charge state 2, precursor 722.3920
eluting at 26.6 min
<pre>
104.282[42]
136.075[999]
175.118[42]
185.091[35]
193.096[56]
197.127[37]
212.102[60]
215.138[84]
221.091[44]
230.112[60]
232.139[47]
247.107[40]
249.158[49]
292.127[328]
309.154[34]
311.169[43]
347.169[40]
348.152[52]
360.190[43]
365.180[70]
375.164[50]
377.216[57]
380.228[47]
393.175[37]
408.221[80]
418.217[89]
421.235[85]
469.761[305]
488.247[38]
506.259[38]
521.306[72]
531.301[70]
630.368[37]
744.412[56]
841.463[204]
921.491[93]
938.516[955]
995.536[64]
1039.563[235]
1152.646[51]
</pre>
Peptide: AGYLTPPNVIWGR
Estimated confidence: 99%
Mods: none
Chemical formula: C68H102N18O17
Calculated monoisotopic mass: 1442.7670 Da
Bond coverage: 10 of 12
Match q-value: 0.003
Measured neutral mass: 1442.769 Da
Residues whose order the peaks leave open: A1-Y3
Peak labels: immonium Y 136.075, y1 175.118, int GY-28 193.096, int LT-18 197.127, int PN 212.102, int LT 215.138, int GY 221.091, y2 232.139, b3 292.127, int PPN 309.154, int PNV 311.169, int PPNV 408.221, y3 418.217, y7(2+) 421.235, y8(2+) 469.761, b5-18 488.247, b5 506.259, int PPNVI 521.306, y4 531.301, y5 630.368, y6 744.412, y7 841.463, y8-17 921.491, y8 938.516, y9 1039.563, y10 1152.646

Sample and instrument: The digest was prepared with trypsin. Precursor fragmentation: HCD.